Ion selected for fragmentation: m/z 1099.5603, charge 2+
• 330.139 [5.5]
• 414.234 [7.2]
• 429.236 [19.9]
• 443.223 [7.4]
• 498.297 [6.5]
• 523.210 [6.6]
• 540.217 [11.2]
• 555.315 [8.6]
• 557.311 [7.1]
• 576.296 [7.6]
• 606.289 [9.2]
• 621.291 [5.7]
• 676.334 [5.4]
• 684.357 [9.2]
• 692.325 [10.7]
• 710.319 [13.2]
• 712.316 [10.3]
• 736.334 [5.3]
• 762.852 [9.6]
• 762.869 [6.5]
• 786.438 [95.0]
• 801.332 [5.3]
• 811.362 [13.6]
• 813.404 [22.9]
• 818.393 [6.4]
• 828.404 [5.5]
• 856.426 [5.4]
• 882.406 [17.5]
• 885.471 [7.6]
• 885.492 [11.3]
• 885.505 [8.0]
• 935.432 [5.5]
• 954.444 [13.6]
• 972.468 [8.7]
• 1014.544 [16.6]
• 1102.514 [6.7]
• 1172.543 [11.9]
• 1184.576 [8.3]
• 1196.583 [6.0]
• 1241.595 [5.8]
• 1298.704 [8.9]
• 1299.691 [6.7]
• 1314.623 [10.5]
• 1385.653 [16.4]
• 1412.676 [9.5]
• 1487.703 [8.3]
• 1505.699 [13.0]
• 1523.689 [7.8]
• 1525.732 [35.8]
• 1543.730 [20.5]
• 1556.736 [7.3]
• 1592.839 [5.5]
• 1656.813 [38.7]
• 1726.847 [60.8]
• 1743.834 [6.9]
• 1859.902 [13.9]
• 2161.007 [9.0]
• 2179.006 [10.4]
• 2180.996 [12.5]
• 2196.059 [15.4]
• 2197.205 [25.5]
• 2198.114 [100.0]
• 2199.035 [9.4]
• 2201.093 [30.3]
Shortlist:
1. SQNIYFFGNIEVPLSDNLK (strong, 90%)
Modified residues: none
Precursor error: +0.2 ppm
Intensity explained: 33%
Cleavages seen: 8 of 18
Neutral mass: 2197.106 Da
Annotated peaks: b3 (330.139), b4 (443.223), y10-H2O++ (555.315), y5 (576.296), b5 (606.289), b6-NH3 (736.334), y7 (786.438), b7-H2O (882.406), y8 (885.505), y9 (1014.544), b10 (1184.576), y12 (1298.704), b12 (1412.676), y14 (1592.839), parent (2198.114)

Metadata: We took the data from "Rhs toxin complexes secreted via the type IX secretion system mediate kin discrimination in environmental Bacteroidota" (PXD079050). The material is from Chryseobacterium nematophagum. Recorded for this sample: material: culture supernatant (secreted proteins); time: overnight culture; extract: TCA precipitation. Digest: trypsin. The mass spectrometer used for acquisition was timsTOF HT.